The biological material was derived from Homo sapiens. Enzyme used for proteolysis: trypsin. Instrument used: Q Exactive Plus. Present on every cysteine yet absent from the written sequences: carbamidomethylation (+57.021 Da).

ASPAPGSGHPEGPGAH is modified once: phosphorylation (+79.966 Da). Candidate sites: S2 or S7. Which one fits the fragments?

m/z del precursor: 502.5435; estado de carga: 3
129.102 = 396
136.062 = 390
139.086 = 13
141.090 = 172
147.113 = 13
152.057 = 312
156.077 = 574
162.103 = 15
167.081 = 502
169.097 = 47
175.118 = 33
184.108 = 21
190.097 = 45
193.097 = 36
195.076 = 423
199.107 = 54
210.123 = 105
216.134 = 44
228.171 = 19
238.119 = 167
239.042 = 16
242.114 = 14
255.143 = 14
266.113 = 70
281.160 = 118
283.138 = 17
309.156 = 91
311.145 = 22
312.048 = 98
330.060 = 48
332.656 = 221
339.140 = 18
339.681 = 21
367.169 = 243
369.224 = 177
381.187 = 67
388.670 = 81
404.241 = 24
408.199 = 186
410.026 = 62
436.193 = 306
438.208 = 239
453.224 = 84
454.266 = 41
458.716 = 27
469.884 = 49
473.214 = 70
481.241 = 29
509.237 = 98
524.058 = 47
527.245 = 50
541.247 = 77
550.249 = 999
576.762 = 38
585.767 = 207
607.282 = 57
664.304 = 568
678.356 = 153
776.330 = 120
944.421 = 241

S2 is the modified position, so the peptide reads AS(ph)PAPGSGHPEGPGAH. On the basis of y10^2 at 473.214, y12^2 at 550.249 and y13^2 at 585.767, the site that fits is S2, not S7.

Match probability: 99%
Ion assignments: y1 at 156.077, y4 at 381.187, y5 at 438.208, y7 at 664.304, y7^2 at 332.656, y10^2 at 473.214, y12^2 at 550.249, y13^2 at 585.767, b2 at 239.042, y12-H2O^2 at 541.247, y13-H2O^2 at 576.762, b3-H3PO4 at 238.119, b4-H3PO4 at 309.156, b8-H3PO4 at 607.282, precursor-H3PO4^3 at 469.884, int PA at 169.097, int PGS at 242.114, int GPGA at 283.138, int GSGH at 339.140, int PGSGH at 436.193, int PEGPGA at 509.237